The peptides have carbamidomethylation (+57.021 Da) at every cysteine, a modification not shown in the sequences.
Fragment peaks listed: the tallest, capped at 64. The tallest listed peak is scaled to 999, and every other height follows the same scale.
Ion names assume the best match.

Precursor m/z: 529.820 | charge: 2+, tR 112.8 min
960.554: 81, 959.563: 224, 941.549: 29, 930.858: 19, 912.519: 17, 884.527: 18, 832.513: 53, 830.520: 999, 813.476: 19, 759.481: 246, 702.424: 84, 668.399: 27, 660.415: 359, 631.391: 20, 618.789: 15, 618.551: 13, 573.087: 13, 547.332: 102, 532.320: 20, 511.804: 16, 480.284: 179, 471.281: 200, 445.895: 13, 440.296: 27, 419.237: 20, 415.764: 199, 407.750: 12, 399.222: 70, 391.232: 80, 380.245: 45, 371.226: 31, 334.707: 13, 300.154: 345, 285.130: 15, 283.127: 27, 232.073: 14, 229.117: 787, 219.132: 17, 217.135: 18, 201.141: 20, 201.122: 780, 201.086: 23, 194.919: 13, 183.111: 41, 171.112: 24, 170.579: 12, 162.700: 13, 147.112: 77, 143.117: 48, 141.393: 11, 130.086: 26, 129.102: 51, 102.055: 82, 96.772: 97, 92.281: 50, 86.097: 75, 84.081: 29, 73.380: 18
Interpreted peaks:
- 147.112: y1
- 391.232: y3
- 547.332: y4
- 759.481: y6
- 380.245: y6++
- 830.520: y7
- 415.764: y7++
- 959.563: y8
- 480.284: y8++
- 229.117: b2
- 300.154: b3
- 668.399: b6
- 334.707: b6++
- 912.519: b8
- 129.102: y1-H2O
- 130.086: y1-NH3
- 941.549: y8-H2O
- 471.281: y8-H2O++
- 201.122: a2
- 884.527: a8
- 201.086: internal EA
- 440.296: internal AIVR
- 84.081: imm. K-NH3
- 86.097: imm. L/I
- 102.055: imm. E
Peptide: VEAIVRPFK - likely, 75%; alternatively VEAVIRPFK - unlikely, 25%

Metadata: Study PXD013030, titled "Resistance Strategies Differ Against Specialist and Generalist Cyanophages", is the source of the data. Sample details: organism: Synechococcus; treatment: cyanophage infection. Proteins were cut into peptides with trypsin. Measured on Q Exactive (HCD).